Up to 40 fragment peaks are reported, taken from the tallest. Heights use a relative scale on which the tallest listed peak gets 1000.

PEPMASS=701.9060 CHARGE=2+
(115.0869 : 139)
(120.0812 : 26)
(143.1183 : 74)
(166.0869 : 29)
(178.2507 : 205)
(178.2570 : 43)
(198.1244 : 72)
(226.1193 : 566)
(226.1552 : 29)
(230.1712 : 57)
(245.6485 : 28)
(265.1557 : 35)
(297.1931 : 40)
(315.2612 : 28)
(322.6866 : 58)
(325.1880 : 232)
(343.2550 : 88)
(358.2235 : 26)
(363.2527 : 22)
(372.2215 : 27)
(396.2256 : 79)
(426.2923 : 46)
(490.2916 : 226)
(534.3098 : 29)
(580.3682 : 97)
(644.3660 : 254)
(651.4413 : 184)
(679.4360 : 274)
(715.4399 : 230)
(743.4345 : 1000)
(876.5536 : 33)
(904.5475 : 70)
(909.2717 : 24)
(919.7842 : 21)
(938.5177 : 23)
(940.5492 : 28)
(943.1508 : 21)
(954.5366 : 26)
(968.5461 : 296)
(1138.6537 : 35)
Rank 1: (tmt)-LM(ox)PGVPQVAVF
Reliability: firm
Modifications: a TMT 6/10/11-plex tag on the N-terminus and oxidation on M2
Calculated monoisotopic mass: 1401.7893 Da
Error: +5.8 ppm
Intensity explained: 78%
Source protein: Acetate kinase (ackA, B8FRT2)
Position in protein: 137-147
Precursor neutral mass: 1401.797 Da
Assigned peaks: 120.08 (Imm-F), 166.09 (y1), 198.12 (int(PQ-CO)), 226.12 (int(PQ)), 230.17 (tag ion), 265.16 (y2), 315.26 (a1), 325.19 (int(VPQ)), 343.26 (b1), 396.23 (int(PQVA)), 426.29 (b2-CH4SO), 490.29 (b2), 580.37 (b4-CH4SO), 644.37 (b4), 679.44 (b5-CH4SO), 715.44 (a5), 743.43 (b5), 904.55 (b7-CH4SO), 940.55 (a7), 968.55 (b7), 1138.65 (b9)

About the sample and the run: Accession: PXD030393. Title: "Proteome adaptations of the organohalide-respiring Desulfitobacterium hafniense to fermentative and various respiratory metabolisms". The sample was sourced from Desulfitobacterium hafniense DCB-2. Recorded for this sample: strain: DCB-2; material: cells; extract: OFF-Gel peptide fraction; fraction: 03. Digestion enzyme: trypsin. Data were collected with HCD fragmentation on Orbitrap Fusion Lumos.